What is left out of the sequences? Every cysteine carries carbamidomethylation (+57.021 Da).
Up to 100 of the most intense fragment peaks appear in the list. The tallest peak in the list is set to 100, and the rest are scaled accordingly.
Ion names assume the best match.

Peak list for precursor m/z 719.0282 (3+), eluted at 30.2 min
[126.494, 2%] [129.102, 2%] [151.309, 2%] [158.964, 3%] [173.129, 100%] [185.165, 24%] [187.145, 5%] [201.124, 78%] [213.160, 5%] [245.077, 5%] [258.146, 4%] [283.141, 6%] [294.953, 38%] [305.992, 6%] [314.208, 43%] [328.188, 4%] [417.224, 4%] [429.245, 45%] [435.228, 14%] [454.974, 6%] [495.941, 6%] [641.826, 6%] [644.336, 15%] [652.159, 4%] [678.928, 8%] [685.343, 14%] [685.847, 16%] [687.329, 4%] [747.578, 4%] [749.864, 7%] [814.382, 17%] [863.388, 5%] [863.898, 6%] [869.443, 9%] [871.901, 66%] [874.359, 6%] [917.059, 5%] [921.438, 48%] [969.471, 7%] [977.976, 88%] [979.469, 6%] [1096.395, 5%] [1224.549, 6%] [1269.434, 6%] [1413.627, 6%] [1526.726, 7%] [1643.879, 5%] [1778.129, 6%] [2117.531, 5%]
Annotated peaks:
ion	m/z
y4	429.245
y7	644.336
y10	869.443
y10++	435.228
y13++	641.826
y14++	685.343
y15++	749.864
y16++	814.382
y17++	871.901
y18++	921.438
y19++	977.976
b2	201.124
b3	314.208
y1-H2O	129.102
y2-NH3	258.146
y17-NH3++	863.388
y19-NH3++	969.471
a2	173.129
internal VL-CO	185.165
internal VL	213.160
internal DE	245.077
internal PGQ	283.141
internal LVD	328.188
y14++ M+1	685.847
Call: TVLVDEESQREPGASGAPGQK
Reliability: 99%
Modifications: none
Precursor mass error: +3.5 ppm
Intensity explained: 79%
Taxon: Homo sapiens
Order not fixed by the main ion series: T1-V2, Q9-E11, P12-A14, S15-A17, P18-K21

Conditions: Taxon: Homo sapiens. Fragmentation | HCD.